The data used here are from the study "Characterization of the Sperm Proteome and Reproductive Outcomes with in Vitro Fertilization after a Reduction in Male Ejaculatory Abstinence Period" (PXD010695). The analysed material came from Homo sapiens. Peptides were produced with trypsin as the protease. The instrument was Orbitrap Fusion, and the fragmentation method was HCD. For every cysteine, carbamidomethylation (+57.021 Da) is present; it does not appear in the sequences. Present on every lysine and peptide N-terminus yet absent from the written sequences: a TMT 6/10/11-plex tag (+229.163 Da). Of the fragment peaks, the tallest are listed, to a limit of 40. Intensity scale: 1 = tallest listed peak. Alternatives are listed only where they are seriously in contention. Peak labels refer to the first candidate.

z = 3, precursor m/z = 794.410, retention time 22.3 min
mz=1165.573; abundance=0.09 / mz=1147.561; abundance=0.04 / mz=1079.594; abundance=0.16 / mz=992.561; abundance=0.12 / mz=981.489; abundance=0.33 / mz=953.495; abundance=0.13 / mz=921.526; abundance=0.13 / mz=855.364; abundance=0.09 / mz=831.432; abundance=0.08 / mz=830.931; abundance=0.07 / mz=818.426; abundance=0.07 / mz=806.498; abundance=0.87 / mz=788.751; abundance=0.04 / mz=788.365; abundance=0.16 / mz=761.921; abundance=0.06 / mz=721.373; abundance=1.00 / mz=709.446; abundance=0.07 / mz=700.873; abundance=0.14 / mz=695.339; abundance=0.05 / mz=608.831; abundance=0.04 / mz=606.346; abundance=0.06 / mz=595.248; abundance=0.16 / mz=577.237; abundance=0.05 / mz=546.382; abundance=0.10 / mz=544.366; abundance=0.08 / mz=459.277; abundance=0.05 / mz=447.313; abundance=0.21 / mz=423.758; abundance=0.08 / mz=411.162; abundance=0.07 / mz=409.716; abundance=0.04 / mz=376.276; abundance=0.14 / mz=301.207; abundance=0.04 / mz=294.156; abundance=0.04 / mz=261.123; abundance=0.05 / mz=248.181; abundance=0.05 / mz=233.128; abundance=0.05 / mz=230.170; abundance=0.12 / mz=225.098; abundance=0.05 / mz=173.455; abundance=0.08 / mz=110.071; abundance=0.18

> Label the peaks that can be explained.
imm. H at 110.071; int. SH at 225.098; intact tag at 230.170; int. PY-CO at 233.128; int. PY at 261.123; b1+ at 301.207; y1+ at 376.276; int. HSAD at 411.162; y2+ at 447.313; b3+ at 459.277; y3+ at 546.382; int. PSHSAD at 595.248; b4+ at 606.346; y9++ at 608.831; b11++ at 695.339; y11++ at 700.873; y4+ at 709.446; b5+ at 721.373; b13++ at 788.365; y5+ at 806.498; b6+ at 818.426; y13++ at 830.931; y13++ iso1 at 831.432; y6+ at 921.526; a7+ at 953.495; b7+ at 981.489; y7+ at 992.561; y8+ at 1079.594; b9-H2O+ at 1147.561; b9+ at 1165.573

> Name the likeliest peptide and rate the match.
AGTFDPYPSHSADPYVAK, probability 99%

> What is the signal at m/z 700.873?
Identity of m/z 700.873: y11++ - the last 11 residues (PSHSADPYVAK), charge 2+.

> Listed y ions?
y1, y2, y3, y4, y5, y6, y7, y8, y9, y11 and y13.